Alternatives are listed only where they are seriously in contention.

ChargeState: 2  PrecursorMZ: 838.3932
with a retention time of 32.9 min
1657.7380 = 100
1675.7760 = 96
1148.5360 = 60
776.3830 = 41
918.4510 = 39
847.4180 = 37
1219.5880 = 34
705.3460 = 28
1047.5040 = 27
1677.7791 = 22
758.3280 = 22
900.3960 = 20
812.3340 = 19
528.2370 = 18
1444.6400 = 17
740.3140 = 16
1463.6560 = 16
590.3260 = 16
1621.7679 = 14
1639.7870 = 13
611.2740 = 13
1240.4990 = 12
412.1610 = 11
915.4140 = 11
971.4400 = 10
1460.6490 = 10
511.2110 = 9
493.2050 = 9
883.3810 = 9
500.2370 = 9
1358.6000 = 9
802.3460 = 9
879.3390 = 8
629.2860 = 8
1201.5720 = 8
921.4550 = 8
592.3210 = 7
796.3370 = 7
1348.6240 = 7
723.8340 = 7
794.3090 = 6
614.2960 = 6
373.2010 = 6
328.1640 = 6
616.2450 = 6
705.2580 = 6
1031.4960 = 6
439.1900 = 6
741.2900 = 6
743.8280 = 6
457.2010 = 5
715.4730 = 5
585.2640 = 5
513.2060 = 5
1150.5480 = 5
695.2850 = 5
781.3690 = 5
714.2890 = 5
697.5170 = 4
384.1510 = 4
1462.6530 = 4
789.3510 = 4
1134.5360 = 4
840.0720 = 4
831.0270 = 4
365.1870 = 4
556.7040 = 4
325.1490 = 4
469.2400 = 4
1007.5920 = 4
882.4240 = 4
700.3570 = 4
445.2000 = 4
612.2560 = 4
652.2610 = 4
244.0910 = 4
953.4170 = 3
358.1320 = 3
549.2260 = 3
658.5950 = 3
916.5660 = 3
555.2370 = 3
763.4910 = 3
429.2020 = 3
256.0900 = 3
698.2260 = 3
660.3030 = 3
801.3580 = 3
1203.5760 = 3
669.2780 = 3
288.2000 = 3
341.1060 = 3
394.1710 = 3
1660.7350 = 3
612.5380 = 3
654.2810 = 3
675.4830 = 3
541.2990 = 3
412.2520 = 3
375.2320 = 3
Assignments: 288.2000 is y2 +IR; 375.2320 is y3 +S; 590.3260 is y5 +SQ; 705.3460 is y6 +D; 776.3830 is y7 +A; 847.4180 is y8 +A; 918.4510 is y9 +A; 1047.5040 is y10 +E; 1148.5360 is y11 +T; 1219.5880 is y12 +A; 1348.6240 is y13 +E; 1462.6530 is y14 +N; 781.3690 is y15^2 +V; 328.1640 is b4; 457.2010 is b5 +E; 528.2370 is b6 +A; 629.2860 is b7 +T; 758.3280 is b8 +E; 900.3960 is b10 +AA; 971.4400 is b11 +A; 1201.5720 is y12-18; 1444.6400 is y14-18; 801.3580 is y16-17^2; 439.1900 is b5-18; 511.2110 is b6-17; 611.2740 is b7-18; 612.2560 is b7-17; 740.3140 is b8-18; 741.2900 is b8-17; 812.3340 is b9-17; 883.3810 is b10-17; 953.4170 is b11-18; 1675.7760 is prec; 244.0910 is int(NE)
Best match: GGVNEATEAAADSQSIR [0.99]
Modifications: none | Mass error: -5.4 ppm | Bonds covered: 13 of 16 | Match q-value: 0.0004 | Measured neutral mass: 1674.772 Da | Order taken from the database: S13-Q14, I16-R17

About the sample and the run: Enzyme: trypsin. The experiment used timsTOF Pro as its mass spectrometer.